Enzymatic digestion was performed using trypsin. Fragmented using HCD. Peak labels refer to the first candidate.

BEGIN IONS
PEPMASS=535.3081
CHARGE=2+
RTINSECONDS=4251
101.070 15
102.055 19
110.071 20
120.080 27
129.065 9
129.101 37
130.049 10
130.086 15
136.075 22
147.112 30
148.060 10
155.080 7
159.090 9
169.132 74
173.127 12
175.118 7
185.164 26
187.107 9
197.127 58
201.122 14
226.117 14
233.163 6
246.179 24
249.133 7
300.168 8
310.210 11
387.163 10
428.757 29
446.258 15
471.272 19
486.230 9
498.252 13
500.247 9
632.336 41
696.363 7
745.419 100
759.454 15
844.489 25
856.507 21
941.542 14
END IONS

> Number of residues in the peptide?
A total of 10 residues.

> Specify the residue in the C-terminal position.
K, that is, lysine.

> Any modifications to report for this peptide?
No, there is none to report.

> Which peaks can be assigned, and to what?
147.11 is y1 | 246.18 is y2 | 446.26 is y4 | 632.34 is y5 | 745.42 is y6 | 844.49 is y7 | 941.54 is y8 | 471.27 is y8^2 | 129.07 is b2 | 226.12 is b3 | 129.10 is y1-H2O | 130.09 is y1-NH3 | 101.07 is a2 | 169.13 is int. PV-CO | 197.13 is int. PV | 300.17 is int. IW | 310.21 is int. PVI | 387.16 is int. WAE | 486.23 is int. WAEV | 500.25 is int. IWAE | 696.36 is int. PVIWAE | 102.06 is immonium E | 159.09 is immonium W

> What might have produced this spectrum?
GAPVIWAEVK [99%]

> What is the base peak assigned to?
It is y6 at m/z 745.419: the last 6 residues (IWAEVK), charge 1+.

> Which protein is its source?
Efflux RND transporter periplasmic adaptor subunit (GXM18_01075, A0ABX6J290), residues 445 to 454.

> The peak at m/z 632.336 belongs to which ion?
m/z 632.336 corresponds to y5, i.e. the last 5 residues (WAEVK), charge 1+.

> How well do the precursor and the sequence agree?
+4.5 ppm, based on a calculated m/z of 535.3057.